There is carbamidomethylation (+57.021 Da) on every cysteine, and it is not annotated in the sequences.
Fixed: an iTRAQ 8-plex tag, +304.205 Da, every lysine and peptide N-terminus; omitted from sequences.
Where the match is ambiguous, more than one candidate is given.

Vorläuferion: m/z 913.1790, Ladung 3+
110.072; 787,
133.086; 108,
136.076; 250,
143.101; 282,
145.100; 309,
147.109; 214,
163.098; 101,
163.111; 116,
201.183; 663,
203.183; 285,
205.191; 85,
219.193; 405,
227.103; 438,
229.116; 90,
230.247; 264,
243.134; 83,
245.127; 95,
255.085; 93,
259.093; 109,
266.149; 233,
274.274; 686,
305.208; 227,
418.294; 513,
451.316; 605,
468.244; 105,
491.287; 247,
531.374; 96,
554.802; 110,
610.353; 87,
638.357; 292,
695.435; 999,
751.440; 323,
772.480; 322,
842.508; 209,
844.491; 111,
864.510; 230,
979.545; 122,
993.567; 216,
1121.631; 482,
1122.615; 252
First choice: WFLLEQPEIQVAHFPFK
Reliability: 0.99
Mods: only the fixed ones
Calculated monoisotopic mass: 2736.5253 Da
Bonds covered: 8 of 16
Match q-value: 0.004
Source protein: Alpha-2-antiplasmin (SERPINF2, P08697)
Residues: 277-293
Organism: Homo sapiens
Measured neutral mass: 2736.515 Da
Labelled peaks: 110.072 Imm-H, 305.208 intact tag, 451.316 y1, 468.244 int LEQP, 491.287 b1, 638.357 b2, 695.435 y3, 751.440 b3, 842.508 y4, 993.567 b5, 1121.631 b6

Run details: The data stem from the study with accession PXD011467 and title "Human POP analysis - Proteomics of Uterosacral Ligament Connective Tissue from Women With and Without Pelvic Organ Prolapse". Material from Homo sapiens was analysed. Tissue ground in liquid nitrogen, extracted in SDS/DTT/Tris buffer at 95 °C with sonication, tryptic digestion, iTRAQ labelling, LC-MS/MS on a Q Exactive. Conditions of this sample: material: uterosacral ligament connective tissue. The sample was digested using trypsin. Data were collected on Q Exactive.